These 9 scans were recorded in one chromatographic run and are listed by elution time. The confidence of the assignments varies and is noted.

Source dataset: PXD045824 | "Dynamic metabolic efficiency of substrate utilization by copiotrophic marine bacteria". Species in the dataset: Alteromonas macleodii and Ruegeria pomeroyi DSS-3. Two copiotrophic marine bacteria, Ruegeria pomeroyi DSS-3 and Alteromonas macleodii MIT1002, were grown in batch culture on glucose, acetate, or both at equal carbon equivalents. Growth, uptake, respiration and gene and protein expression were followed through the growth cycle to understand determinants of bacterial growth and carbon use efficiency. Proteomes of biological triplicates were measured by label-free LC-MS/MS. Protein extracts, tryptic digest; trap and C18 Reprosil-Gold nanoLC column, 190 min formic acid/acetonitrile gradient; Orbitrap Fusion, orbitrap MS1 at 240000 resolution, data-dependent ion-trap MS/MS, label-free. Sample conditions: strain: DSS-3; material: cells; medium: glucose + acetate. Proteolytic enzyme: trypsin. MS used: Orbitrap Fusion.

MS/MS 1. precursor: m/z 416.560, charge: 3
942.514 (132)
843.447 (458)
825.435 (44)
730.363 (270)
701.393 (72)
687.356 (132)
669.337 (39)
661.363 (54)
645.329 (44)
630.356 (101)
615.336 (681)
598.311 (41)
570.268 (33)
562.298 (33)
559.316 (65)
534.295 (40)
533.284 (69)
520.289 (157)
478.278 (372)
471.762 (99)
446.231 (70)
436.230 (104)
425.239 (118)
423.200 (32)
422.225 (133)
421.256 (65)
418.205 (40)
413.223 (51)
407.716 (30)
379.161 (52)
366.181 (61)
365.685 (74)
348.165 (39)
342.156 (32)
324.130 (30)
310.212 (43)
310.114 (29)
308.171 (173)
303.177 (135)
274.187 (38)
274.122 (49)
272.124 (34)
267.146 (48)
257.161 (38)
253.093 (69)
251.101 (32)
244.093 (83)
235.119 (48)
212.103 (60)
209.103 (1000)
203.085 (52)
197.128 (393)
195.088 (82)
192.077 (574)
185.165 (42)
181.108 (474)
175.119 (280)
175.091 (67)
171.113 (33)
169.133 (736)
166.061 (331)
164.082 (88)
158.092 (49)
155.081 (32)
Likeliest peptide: AHPVLDHGFVR (prob. 99%)
Mods: none; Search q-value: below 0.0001
Assignments:
y1-NH3: 158.09
PV-CO internal: 169.13
y1: 175.12
a2: 181.11
HG internal: 195.09
PV internal: 197.13
b2: 209.10
HP internal: 235.12
DH internal: 253.09
y2-NH3: 257.16
y2: 274.19
y5 2+: 308.17
DHG internal: 310.11
PVL internal: 310.21
HGF internal: 342.16
y6 2+: 365.69
y7-H2O 2+: 413.22
y3: 421.26
y7 2+: 422.23
LDHG internal: 423.20
PVLD internal: 425.24
y8 2+: 471.76
y4: 478.28
y9 2+: 520.29
PVLDH internal: 562.30
y5-NH3: 598.31
y5: 615.34
y6: 730.36
y7-H2O: 825.44
y7: 843.45
y8: 942.51

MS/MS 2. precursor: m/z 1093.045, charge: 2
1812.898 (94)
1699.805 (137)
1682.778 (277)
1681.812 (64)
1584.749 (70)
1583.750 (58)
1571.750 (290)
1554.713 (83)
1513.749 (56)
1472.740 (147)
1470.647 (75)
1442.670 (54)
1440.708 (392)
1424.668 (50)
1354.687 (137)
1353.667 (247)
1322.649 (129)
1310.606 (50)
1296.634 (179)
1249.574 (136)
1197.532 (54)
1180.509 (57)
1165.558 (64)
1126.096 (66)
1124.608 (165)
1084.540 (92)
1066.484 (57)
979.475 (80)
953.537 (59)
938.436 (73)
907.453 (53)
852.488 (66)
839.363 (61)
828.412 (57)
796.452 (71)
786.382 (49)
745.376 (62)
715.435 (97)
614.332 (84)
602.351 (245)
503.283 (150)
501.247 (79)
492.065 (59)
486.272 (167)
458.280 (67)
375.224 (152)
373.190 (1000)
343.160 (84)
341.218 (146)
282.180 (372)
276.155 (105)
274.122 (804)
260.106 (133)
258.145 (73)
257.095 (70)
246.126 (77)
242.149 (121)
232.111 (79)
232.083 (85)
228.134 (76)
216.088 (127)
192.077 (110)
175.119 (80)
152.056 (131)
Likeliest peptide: LC(cam)VIQMSGGDGNTHIVQVEK (prob. 99%)
Mods: carbamidomethylation on C2; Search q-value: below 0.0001
Assignments:
VQ internal: 228.13
C(cam)V-CO internal: 232.11
IQ internal: 242.15
a2: 246.13
y2-H2O: 258.15
C(cam)V internal: 260.11
b2: 274.12
y2: 276.16
VIQ internal: 341.22
b3: 373.19
y3: 375.22
a4: 458.28
b4: 486.27
C(cam)VIQ internal: 501.25
y4: 503.28
y5: 602.35
b5: 614.33
y6: 715.44
b6: 745.38
y15 2+: 786.38
y7: 852.49
y8: 953.54
precursor-NH3 2+: 1084.54
y10: 1124.61
y13: 1353.67
y14: 1440.71
b14: 1470.65
y15-NH3: 1554.71
y15: 1571.75
b15: 1583.75
b15 isotope: 1584.75
y16-H2O: 1681.81
b16: 1682.78
y16: 1699.81
y17: 1812.90

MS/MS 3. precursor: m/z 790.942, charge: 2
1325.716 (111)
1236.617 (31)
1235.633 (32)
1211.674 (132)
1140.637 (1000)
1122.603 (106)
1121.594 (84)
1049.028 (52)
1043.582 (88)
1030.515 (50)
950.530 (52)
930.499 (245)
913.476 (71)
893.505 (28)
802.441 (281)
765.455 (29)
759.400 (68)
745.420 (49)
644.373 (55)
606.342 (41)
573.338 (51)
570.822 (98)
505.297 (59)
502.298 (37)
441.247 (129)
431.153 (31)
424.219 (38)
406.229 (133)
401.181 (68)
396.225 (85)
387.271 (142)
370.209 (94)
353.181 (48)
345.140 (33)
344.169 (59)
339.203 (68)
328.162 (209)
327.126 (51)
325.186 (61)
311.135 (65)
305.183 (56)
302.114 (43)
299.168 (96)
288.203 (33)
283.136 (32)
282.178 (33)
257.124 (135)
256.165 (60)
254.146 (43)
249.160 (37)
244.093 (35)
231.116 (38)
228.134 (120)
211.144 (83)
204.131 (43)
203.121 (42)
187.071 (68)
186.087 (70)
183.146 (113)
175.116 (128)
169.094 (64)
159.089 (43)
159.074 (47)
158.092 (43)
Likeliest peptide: AAINAPIQGTAADVIR (prob. 99%)
Mods: none; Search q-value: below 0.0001
Assignments:
y1-NH3: 158.09
y1: 175.12
NA internal: 186.09
PI internal: 211.14
IN internal: 228.13
b3: 256.17
y2: 288.20
PIQ internal: 339.20
b4-NH3: 353.18
b4: 370.21
y3: 387.27
INAP internal: 396.23
b5-NH3: 424.22
b5: 441.25
y4: 502.30
y11 2+: 570.82
y5: 573.34
y12 2+: 606.34
y6: 644.37
y7: 745.42
y8: 802.44
y9-NH3: 913.48
y9: 930.50
y10: 1043.58
y11: 1140.64
y12: 1211.67
y13: 1325.72
Further peaks fit a co-eluting peptide: GEGTLGNGGAFLVTTGK, 2+, precursor 789.91. Ions: b2 187.07, b3 244.09, y3 305.18, b4 345.14, y4 406.23, y5 505.30, y7 765.46, y9 893.51, y10 950.53, y12 1121.59

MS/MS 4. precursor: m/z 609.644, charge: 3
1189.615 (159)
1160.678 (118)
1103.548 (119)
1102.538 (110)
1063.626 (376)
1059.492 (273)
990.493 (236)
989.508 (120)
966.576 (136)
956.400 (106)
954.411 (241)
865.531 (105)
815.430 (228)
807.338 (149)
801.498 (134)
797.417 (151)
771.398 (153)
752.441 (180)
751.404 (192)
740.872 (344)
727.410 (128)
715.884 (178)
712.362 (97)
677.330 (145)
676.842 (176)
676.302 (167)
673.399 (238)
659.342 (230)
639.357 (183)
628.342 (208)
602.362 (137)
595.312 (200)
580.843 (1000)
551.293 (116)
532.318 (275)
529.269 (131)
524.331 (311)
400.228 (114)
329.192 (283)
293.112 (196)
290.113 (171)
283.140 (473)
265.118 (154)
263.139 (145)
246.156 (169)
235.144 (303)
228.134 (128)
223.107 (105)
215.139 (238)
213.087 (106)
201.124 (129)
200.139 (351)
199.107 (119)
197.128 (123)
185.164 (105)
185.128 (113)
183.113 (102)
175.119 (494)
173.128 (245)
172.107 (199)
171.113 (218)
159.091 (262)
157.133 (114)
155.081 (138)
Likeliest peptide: GSYEETPPTLIDHVLR (prob. 90%)
Mods: none; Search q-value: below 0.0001
Assignments:
y1: 175.12
b3-H2O: 290.11
y4: 524.33
y9 2+: 532.32
y10 2+: 580.84
y5: 639.36
y13-H2O 2+: 751.40
y6: 752.44
y7: 865.53
y8: 966.58
y9: 1063.63
y10: 1160.68

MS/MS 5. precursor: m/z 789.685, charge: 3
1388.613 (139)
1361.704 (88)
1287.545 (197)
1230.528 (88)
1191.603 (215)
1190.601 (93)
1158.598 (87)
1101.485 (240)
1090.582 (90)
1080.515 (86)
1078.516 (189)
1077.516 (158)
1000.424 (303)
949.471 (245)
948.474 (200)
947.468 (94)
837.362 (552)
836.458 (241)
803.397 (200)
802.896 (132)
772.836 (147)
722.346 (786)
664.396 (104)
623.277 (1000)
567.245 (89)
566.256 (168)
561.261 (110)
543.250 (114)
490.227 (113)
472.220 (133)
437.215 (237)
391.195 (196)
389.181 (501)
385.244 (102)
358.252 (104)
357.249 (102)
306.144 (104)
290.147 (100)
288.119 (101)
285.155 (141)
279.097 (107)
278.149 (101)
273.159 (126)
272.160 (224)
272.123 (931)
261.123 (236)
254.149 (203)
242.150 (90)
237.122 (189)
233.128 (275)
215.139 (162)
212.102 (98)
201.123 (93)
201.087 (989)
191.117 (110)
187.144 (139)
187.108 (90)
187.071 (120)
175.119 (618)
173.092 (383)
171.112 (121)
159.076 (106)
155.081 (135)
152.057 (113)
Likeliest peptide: AEAFPYQTATGETYDVGEFDR (prob. 99%)
Mods: none; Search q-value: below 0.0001
Assignments:
TG internal: 159.08
a2: 173.09
y1: 175.12
GE internal: 187.07
b2: 201.09
PY-CO internal: 233.13
PY internal: 261.12
b3: 272.12
YD internal: 279.10
TGE internal: 288.12
y2: 290.15
PYQ internal: 389.18
y3: 437.22
PYQT internal: 490.23
y4: 566.26
y5: 623.28
y6: 722.35
y8: 1000.42
y9: 1101.49
y10: 1230.53
y11: 1287.55

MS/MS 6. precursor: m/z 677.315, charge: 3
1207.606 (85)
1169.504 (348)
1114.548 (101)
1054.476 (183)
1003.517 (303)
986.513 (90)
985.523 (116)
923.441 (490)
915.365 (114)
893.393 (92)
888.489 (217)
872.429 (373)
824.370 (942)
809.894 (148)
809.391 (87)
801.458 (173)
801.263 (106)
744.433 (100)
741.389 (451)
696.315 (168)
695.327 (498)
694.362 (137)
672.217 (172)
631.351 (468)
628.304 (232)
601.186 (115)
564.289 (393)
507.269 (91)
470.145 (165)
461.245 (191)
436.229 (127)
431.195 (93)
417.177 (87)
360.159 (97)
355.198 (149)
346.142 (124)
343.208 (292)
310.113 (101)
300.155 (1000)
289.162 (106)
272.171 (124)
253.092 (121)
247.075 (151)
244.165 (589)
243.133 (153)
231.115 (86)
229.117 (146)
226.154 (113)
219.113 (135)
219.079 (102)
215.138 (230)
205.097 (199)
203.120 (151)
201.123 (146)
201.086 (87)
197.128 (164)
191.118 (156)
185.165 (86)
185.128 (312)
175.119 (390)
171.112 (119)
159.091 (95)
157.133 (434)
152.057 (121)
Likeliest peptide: FAEVTMDDQWIHVDPAR (prob. 60%) / DVRDAAIMLEAMC(cam)GHDPK isolated at M+1 (prob. 15%) / other (prob. 25%)
Different peptides fit this precursor.
Assignments, taking the likeliest candidate:
imm. W: 159.09
y1: 175.12
a2: 191.12
b2: 219.11
y3: 343.21
y6: 694.36

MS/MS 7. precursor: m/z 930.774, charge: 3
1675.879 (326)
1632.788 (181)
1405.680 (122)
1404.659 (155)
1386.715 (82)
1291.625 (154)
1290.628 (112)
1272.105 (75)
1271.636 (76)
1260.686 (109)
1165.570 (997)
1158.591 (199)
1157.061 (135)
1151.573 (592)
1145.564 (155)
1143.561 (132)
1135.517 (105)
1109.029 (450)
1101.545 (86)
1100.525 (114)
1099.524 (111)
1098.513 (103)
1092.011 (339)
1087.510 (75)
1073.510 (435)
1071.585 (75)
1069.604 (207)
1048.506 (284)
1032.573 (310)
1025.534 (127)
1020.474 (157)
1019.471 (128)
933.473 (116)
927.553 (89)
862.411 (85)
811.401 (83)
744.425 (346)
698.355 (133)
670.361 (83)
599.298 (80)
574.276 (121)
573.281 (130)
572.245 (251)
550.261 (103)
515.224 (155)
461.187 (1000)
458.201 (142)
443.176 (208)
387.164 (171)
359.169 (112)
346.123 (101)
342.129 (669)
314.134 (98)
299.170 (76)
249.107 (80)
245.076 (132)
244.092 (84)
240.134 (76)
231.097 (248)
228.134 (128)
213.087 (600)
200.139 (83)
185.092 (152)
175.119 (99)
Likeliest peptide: RGPATEAQTLYTDLDAGRNDALPDET (prob. 90%)
Mods: none; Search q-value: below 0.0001
Assignments:
y2-H2O: 231.10
DAG internal: 244.09
y2: 249.11
PDE internal: 342.13
y3-H2O: 346.12
y4-H2O: 443.18
y4: 461.19
y5: 574.28
b8: 811.40
b10: 1025.53
b20 2+: 1073.51
y10: 1087.51
b21-NH3 2+: 1100.53
b21 2+: 1109.03
b22-NH3 2+: 1157.06
b22 2+: 1165.57
b13: 1404.66
b15: 1632.79

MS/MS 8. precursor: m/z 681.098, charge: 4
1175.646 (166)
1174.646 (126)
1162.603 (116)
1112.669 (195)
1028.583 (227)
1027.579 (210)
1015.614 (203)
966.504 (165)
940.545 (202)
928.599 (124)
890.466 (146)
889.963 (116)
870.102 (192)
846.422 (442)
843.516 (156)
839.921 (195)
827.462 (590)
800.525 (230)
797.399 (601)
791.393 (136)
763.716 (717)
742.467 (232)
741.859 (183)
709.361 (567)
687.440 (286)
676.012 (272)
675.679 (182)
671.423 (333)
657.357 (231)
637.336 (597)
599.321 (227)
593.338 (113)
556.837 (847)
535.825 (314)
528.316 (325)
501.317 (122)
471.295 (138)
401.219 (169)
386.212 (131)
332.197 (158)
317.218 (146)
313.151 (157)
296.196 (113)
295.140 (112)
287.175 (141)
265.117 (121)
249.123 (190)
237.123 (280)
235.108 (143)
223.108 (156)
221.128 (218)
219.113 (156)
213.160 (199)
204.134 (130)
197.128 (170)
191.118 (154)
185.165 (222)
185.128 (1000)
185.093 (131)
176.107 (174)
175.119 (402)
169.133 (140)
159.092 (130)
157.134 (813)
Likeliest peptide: IAFTYTDNPNGARDDIAGILSANRR (prob. 90%)
Mods: none; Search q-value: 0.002
Assignments:
a2: 157.13
y1: 175.12
b2: 185.13
AF-CO internal: 191.12
AF internal: 219.11
FT-CO internal: 221.13
TY-CO internal: 237.12
FT internal: 249.12
TY internal: 265.12
b3: 332.20
y10 2+: 535.83
y11 2+: 593.34
y17 3+: 599.32
y18 3+: 637.34
y19 3+: 675.68
y19 3+ isotope: 676.01
y20 3+: 709.36
y21 3+: 763.72
y22 3+: 797.40
y23 3+: 846.42
y24 3+: 870.10
y17-NH3 2+: 889.96
y17-NH3 2+ isotope: 890.47
Further peaks fit a co-eluting peptide: YSPSQISAVILGK, 2+, precursor 681.88. Ions: y2 204.13, y3 317.22, y7 687.44, y8 800.53, y10 1015.61, y11 1112.67

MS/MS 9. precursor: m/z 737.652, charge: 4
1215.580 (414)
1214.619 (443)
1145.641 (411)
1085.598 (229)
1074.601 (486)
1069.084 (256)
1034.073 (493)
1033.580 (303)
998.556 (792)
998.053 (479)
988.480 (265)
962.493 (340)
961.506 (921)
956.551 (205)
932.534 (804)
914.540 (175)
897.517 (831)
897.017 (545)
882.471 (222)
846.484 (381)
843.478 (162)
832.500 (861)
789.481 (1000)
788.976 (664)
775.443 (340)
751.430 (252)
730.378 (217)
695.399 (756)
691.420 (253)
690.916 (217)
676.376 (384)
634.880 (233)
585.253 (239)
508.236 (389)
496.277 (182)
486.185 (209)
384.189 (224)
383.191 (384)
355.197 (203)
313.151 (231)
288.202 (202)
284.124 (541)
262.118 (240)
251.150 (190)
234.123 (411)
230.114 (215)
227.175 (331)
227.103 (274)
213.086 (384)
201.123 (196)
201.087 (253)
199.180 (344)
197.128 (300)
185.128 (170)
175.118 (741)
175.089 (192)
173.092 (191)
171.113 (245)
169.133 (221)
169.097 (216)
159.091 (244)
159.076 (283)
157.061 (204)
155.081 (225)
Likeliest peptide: SDPDAVLLAAMAESPVLIERPLAIKGDR (prob. 90%)
Mods: none; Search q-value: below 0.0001
Assignments:
y4 3+: 159.09
y1: 175.12
PDA internal: 284.12
PDAV internal: 383.19
b5: 486.19
PDAVL internal: 496.28
b6: 585.25
y12 2+: 690.92
y12 2+ isotope: 691.42
y14 2+: 788.98
y14 2+ isotope: 789.48
y15 2+: 832.50
b9: 882.47
y16 2+: 897.02
y16 2+ isotope: 897.52
y17 2+: 932.53
y18 2+: 998.05
y18 2+ isotope: 998.56
y19 2+: 1033.58
y19 2+ isotope: 1034.07
y20 2+: 1069.08